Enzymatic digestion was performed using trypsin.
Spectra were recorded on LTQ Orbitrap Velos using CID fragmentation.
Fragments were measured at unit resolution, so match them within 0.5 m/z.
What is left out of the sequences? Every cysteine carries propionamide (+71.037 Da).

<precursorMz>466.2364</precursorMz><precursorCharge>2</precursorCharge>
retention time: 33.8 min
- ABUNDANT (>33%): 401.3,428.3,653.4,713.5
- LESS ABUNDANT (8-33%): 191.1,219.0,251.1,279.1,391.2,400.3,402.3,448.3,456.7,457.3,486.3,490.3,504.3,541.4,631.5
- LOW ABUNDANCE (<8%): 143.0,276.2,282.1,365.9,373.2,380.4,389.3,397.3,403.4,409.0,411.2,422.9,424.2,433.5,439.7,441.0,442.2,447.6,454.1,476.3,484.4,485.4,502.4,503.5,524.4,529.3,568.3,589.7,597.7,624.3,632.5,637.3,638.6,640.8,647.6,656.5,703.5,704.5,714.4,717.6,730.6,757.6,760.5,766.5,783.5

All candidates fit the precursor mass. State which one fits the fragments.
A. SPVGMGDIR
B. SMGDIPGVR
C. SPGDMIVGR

B

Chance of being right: 99%
Peak assignments: 191.1 (a2) | 219.0 (b2) | 276.2 (b3) | 373.2 (b4-H2O) | 391.2 (b4) | 411.2 (y4-NH3) | 428.3 (y4) | 457.3 (parent-H2O²⁺) | 476.3 (a5) | 486.3 (b5-H2O) | 504.3 (b5) | 524.4 (y5-NH3) | 541.4 (y5) | 656.5 (y6) | 713.5 (y7) | 714.4 (y7 isotope)